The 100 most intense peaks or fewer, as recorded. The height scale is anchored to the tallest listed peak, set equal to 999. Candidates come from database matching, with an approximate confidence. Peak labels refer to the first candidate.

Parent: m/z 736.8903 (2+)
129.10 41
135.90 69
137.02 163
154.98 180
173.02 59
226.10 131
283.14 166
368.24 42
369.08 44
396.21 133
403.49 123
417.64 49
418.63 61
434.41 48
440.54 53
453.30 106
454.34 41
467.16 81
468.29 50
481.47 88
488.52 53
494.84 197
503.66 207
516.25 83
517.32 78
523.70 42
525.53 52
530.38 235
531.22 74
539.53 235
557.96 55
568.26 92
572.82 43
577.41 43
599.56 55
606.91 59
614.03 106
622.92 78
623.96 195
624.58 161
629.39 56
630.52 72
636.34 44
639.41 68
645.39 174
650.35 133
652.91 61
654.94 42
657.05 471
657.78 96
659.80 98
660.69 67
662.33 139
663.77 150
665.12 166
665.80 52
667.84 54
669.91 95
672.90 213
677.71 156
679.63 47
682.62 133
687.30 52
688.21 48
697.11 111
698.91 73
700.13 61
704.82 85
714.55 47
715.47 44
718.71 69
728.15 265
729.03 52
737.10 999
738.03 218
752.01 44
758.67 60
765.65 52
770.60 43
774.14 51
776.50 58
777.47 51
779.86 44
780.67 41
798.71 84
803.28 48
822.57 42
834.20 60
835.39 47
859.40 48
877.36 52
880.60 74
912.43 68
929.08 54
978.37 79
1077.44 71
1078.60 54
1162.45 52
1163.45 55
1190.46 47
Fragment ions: y1+ +K(+8) = 154.98 | y2+ +A = 226.10 | y3+ +G = 283.14 | y4+ +L = 396.21 | y5+ +A = 467.16 | y6+ +T = 568.26 | y7+ +A = 639.41 | y8+ +H = 776.50 | b8++ = 503.66 | b9+ +A = 1077.44 | b10+ +L = 1190.46 | y1-H2O+ = 137.02 | b4-H2O+ = 516.25 | a3+ = 369.08 | prec-H2O++ = 728.15 | imm(Y) = 135.90 | b9+ 13C = 1078.60
Proposed peptide: TR(+10)EHYHATALGAK(+8)
Probability correct: 99%
Precursor error: +0.7 ppm
Backbone bonds with an ion: 8 of 12
Protein's organism: Homo sapiens
Observed mass: 1471.766 Da
Order not shown by the fragments: T1-Y5

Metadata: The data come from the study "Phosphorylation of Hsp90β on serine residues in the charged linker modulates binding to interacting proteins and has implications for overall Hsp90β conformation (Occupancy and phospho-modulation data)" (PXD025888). Sample source (organism): Homo sapiens. Source instrument: Orbitrap Fusion. Fragment m/z values are accurate only to about 0.5.